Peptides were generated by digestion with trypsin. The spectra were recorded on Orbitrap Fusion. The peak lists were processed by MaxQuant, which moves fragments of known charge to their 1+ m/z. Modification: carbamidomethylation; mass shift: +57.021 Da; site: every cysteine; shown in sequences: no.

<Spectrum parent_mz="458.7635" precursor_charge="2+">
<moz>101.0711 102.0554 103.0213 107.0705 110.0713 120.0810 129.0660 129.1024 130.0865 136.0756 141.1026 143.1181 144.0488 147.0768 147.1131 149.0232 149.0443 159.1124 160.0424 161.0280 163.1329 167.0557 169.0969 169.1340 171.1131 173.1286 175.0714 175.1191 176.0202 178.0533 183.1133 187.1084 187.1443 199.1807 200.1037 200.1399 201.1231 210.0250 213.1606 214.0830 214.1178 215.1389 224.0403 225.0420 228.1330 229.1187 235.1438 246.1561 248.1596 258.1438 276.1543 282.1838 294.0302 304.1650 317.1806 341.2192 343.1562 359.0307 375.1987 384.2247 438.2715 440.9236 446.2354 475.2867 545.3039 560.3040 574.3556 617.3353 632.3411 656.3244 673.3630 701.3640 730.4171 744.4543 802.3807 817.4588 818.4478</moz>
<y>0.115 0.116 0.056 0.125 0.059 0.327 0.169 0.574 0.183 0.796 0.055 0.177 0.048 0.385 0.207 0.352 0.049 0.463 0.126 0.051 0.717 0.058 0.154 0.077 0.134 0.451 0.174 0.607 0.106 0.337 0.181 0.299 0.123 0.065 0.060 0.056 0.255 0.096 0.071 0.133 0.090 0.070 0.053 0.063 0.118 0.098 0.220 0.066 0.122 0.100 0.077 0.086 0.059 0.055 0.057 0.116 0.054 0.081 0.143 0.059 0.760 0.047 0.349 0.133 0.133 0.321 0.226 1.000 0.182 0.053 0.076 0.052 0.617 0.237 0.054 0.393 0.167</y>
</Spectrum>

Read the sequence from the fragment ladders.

The neutral mass is 915.512 Da for the 2+ precursor at m/z 458.7635.

Reading the y ions from the C-terminus, with water plus a proton (19.018) as the start:
y1 175.1191: +156.1013 = R
y2 246.1561: +71.0370 = A
y? 560.3040: +314.1479 = a gap that could be Q + W
y? 617.3353: +57.0313 = G
y? 730.4171: +113.0818 = L/I
y? 817.4588: +87.0417 = S
Delta mass, final y ion to intact peptide (MH+): 99.06 = V

Partial sequence: VSLG[314.1479]AR. L stands for leucine or isoleucine, which have the same mass.

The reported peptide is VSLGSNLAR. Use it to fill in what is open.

314.1479: SNL, 314.159 by calculation
Peptide mass: 915.514 Da (calculated).

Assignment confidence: 0.99
Matched peaks: 159.11 [a2], 169.10 [b2-H2O], 175.12 [y1], 187.11 [b2], 246.16 [y2], 258.14 [internal SLG], 282.18 [b3-H2O], 560.30 [y5], 617.34 [y6], 730.42 [y7], 817.46 [y8]